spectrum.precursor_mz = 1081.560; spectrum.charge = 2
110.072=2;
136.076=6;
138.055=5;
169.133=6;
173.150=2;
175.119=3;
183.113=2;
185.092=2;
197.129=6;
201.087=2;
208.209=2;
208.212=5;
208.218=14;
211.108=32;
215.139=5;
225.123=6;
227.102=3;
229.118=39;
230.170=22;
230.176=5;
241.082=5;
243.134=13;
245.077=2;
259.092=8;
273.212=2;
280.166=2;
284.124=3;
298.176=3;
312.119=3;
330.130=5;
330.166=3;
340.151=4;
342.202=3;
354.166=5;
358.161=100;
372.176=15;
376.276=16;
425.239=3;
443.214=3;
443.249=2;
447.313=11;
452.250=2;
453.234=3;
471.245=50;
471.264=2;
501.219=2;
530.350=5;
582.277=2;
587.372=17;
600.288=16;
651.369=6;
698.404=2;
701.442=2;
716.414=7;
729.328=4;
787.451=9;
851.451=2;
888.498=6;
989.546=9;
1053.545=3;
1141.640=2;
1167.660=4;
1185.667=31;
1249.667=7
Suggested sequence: [+42.0106]-SVELEEALPVTTAEGM[+15.9949]AK[+229.1629] (secure, 99%)
Modified residues: acetylation on the N-terminus, oxidation on M16 and a TMT 6/10/11-plex tag on K18 | Cleavages seen: 11 of 17 | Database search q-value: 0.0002 | Measured neutral mass: 2161.105 Da | Order not fixed by the main ion series: S1-V2, A7-L8, P9-V10, A13-E14, G15-M16
What each peak is: 169.133 (int. PV-CO), 197.129 (int. PV), 201.087 (int. EA), 211.108 (b2-H2O), 215.139 (int. EL-CO), 225.123 (int. EL-H2O), 229.118 (b2), 230.170 (intact tag), 241.082 (int. EE-H2O), 243.134 (int. EL), 259.092 (int. EE), 280.166 (int. PVT-H2O), 298.176 (int. PVT), 312.119 (int. EEA-H2O), 330.130 (int. EEA), 330.166 (a3), 340.151 (b3-H2O), 342.202 (int. VEL), 354.166 (int. ELE-H2O), 358.161 (b3), 372.176 (int. ELE), 376.276 (y1), 443.214 (int. LEEA), 443.249 (a4), 447.313 (y2), 453.234 (b4-H2O), 471.245 (b4), 501.219 (int. ELEE), 530.350 (y3-CH4SO), 582.277 (b5-H2O), 587.372 (y4-CH4SO), 600.288 (b5), 651.369 (y4), 716.414 (y5-CH4SO), 729.328 (b6), 787.451 (y6-CH4SO), 851.451 (y6), 888.498 (y7-CH4SO), 989.546 (y8-CH4SO), 1053.545 (y8), 1185.667 (y10-CH4SO), 1249.667 (y10)

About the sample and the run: The specimen is from Homo sapiens. Recorded for this sample: run type: fraction series; material: cells; fraction: 2. The protease used was trypsin. Mass spectrometer Q Exactive HF, fragmentation HCD.